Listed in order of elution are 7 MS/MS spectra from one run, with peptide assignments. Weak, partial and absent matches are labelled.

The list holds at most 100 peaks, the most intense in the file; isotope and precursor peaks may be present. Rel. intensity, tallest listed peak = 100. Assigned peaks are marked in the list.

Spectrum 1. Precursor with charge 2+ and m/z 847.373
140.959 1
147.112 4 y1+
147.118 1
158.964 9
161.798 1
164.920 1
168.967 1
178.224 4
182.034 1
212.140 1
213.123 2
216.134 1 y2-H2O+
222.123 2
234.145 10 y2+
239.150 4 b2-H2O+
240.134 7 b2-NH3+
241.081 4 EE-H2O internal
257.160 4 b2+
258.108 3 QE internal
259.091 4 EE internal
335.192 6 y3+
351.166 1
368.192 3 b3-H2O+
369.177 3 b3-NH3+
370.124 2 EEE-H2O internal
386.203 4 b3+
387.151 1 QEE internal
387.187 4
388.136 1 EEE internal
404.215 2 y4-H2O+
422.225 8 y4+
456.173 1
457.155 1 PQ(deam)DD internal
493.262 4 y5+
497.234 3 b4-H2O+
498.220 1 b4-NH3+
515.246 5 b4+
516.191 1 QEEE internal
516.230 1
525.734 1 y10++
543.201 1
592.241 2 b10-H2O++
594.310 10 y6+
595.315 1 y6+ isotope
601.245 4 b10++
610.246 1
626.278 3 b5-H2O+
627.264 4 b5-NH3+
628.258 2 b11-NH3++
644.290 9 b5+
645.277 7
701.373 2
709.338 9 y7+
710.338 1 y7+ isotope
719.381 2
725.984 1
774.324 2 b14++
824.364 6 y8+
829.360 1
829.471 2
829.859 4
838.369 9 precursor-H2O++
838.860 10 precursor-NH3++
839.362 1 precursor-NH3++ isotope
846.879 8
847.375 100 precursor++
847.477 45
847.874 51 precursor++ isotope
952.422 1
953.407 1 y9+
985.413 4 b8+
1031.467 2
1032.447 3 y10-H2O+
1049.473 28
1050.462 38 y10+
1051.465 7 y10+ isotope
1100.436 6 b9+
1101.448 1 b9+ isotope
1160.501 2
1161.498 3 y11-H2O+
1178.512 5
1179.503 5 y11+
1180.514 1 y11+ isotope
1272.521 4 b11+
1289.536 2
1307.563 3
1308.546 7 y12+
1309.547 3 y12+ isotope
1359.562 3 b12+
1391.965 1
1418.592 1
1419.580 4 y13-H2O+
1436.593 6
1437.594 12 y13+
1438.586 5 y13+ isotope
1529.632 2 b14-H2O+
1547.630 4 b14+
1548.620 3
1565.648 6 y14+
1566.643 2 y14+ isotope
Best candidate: KQEEEPQ(deam)DDTASTSK (98%)

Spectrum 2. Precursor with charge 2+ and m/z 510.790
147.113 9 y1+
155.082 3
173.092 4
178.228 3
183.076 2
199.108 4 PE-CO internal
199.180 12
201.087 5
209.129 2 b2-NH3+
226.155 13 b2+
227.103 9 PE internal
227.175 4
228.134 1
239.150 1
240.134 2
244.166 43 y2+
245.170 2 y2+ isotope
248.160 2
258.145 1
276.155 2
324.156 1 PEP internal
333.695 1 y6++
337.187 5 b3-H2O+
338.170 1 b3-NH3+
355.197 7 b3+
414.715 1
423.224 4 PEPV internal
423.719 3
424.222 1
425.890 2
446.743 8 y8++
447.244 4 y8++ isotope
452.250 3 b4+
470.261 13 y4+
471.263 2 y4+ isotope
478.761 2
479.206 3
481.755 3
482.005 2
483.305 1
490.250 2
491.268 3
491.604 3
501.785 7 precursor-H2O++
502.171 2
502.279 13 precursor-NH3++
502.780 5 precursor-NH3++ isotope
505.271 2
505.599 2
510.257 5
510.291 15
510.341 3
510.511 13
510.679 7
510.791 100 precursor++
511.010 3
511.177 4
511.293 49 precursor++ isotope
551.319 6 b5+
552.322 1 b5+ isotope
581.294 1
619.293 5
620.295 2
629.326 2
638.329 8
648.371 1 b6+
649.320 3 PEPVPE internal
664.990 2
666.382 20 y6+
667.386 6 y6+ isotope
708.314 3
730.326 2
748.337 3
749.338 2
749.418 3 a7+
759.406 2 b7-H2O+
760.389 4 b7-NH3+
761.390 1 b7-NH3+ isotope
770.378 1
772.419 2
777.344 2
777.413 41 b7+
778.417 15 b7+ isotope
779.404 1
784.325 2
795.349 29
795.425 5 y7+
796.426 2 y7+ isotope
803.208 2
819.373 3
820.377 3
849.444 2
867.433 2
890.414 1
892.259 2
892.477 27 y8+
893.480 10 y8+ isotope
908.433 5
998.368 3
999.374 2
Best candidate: KPEPVPEPK (99%)

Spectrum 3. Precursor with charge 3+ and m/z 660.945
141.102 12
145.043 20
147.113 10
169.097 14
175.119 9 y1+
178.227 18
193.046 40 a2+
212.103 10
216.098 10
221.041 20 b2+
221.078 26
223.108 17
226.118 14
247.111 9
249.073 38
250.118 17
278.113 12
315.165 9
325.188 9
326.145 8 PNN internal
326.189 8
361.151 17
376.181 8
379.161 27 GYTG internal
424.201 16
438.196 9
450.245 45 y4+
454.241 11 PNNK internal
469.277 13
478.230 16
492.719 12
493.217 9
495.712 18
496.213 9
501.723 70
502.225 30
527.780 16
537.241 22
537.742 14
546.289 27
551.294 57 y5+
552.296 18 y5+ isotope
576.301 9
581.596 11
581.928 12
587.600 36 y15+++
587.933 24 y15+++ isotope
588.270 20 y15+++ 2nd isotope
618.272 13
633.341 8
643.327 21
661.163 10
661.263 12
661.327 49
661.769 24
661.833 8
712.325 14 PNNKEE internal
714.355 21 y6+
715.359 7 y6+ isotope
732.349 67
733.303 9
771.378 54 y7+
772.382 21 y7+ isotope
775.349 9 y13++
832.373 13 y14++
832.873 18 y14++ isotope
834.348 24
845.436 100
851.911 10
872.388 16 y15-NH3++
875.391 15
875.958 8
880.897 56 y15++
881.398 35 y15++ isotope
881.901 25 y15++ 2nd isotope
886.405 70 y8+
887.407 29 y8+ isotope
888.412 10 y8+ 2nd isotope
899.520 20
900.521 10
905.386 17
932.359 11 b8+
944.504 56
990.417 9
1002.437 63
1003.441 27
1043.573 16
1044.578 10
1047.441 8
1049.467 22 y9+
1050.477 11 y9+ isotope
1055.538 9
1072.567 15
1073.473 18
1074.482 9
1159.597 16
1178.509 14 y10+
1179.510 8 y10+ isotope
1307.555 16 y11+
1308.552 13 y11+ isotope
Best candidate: C(mmts)APNNKEEYN(deam)GYTGAFR (99%)

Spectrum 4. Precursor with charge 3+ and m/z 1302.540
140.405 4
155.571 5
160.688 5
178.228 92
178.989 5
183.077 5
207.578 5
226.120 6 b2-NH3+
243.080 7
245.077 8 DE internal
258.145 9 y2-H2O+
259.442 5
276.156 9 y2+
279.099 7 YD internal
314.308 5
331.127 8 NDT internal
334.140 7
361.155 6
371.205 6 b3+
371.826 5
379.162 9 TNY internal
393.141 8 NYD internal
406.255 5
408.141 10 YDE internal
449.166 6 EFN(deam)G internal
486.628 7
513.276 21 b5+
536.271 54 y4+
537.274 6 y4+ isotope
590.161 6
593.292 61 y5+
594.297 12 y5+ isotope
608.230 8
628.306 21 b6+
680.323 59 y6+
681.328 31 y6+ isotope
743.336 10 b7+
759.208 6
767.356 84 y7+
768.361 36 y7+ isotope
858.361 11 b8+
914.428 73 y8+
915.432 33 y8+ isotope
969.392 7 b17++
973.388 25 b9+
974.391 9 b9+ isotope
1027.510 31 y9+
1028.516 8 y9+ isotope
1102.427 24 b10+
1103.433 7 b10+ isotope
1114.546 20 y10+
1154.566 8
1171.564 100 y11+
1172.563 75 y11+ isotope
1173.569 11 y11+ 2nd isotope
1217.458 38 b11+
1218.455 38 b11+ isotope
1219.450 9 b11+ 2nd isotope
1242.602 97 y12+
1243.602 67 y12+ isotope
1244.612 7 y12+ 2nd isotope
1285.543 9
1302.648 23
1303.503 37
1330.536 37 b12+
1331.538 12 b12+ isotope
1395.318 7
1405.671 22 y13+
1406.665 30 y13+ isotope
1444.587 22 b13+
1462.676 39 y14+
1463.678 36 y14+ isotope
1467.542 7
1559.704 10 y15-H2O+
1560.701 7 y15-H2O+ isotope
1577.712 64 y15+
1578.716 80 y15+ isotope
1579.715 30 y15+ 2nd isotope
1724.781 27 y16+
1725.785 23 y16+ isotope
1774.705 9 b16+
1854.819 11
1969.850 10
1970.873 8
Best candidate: KNQAADDDDEDLNDTNYDEFN(deam)GYAGSLFSSGPYEK (90%)

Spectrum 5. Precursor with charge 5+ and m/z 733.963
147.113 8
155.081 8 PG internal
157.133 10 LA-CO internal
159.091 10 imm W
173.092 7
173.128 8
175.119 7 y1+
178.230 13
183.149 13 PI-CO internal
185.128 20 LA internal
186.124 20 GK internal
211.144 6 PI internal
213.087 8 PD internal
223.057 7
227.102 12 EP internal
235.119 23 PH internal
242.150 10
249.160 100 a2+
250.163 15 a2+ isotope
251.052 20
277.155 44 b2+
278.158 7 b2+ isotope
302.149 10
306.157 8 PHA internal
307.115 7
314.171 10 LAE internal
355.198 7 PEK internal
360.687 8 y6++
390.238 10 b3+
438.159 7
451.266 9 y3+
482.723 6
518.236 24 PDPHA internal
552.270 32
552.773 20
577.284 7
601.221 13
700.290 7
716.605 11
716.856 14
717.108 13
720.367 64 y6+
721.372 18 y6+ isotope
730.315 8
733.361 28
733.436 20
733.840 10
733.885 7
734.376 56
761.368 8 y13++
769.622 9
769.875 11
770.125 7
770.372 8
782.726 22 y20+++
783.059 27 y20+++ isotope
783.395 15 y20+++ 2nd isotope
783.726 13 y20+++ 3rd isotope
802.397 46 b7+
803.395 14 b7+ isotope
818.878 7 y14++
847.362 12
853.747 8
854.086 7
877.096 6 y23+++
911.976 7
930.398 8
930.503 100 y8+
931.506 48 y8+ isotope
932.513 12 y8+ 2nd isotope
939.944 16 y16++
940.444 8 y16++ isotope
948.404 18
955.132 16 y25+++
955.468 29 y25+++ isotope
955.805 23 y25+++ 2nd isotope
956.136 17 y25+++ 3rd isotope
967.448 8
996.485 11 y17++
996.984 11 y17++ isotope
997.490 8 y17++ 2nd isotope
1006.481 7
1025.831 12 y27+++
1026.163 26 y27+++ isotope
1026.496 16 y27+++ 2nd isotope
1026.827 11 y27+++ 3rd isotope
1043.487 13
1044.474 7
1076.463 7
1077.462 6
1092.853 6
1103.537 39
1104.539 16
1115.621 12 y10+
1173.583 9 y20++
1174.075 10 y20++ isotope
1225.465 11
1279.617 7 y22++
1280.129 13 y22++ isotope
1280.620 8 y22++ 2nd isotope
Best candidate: YILAEPDPHAPDPEKLELDC(mmts)WAGKPIPGDLYR at M+1 (99%)

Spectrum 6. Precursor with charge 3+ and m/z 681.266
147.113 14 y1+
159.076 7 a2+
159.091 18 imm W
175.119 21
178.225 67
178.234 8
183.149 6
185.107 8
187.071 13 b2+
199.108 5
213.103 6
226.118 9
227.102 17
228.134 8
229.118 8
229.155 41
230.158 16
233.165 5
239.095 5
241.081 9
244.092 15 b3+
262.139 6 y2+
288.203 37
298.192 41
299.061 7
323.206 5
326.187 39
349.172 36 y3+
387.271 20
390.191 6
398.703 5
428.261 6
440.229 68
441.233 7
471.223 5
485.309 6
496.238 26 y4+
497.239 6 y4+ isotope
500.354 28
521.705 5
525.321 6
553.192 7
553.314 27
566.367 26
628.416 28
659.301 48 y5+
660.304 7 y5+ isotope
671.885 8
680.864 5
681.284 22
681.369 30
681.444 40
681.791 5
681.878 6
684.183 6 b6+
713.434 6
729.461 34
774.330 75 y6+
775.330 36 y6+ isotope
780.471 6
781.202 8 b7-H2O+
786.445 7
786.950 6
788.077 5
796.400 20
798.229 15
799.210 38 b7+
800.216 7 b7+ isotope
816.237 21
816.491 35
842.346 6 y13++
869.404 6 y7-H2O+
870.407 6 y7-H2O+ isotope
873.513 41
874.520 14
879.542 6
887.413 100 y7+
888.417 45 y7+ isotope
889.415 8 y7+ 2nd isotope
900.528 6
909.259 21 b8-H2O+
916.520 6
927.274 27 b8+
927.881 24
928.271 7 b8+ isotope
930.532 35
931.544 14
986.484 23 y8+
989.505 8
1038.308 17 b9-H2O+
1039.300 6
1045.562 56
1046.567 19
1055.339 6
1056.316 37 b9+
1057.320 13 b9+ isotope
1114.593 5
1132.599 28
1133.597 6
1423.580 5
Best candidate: ADGDWDDQEVLDYFSDK with an aluminium ion in place of three protons (+23.958 Da) (unlocalised) (90%)

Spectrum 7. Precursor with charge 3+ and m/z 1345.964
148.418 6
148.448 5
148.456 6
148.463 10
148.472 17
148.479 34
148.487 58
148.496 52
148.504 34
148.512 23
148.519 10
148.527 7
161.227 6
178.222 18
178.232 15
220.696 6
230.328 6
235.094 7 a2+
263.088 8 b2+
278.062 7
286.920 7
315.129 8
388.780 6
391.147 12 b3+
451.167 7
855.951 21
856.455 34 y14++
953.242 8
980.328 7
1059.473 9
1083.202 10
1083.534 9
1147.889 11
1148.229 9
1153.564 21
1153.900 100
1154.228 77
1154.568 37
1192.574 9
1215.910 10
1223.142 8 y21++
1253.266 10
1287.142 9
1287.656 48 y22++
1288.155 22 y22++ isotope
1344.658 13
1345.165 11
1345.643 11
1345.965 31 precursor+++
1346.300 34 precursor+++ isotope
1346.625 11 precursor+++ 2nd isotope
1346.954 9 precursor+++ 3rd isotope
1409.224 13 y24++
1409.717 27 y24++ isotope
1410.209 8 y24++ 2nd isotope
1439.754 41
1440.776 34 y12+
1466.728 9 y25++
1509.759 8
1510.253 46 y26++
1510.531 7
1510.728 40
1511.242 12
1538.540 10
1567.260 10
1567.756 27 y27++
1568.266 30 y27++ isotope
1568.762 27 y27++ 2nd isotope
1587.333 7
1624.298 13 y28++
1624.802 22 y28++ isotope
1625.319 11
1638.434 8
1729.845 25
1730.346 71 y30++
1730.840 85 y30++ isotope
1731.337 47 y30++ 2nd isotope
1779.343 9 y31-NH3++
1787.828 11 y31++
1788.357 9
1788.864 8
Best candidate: LC(mmts)QADPDLDSDKDETGAYLIDRDPTYFGPVLN(deam)YLR (40%); or another sequence or form (60%)

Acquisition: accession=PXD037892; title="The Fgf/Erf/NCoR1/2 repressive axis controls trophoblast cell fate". The sample analysed here came from Mus musculus. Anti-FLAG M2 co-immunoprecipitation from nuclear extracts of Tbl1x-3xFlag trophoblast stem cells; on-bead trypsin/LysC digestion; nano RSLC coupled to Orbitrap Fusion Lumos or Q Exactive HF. The sample: strain: TSGFP trophoblast stem cell line; material: trophoblast stem cells; genotype: Tbl1x-3xFlag overexpression; treatment: PD0325901; dose: 3 µM; extract: anti-FLAG co-immunoprecipitation of nuclear extract, on-bead digest; method: Orbitrap Fusion Lumos. Digested with trypsin. Fragmentation was done with HCD.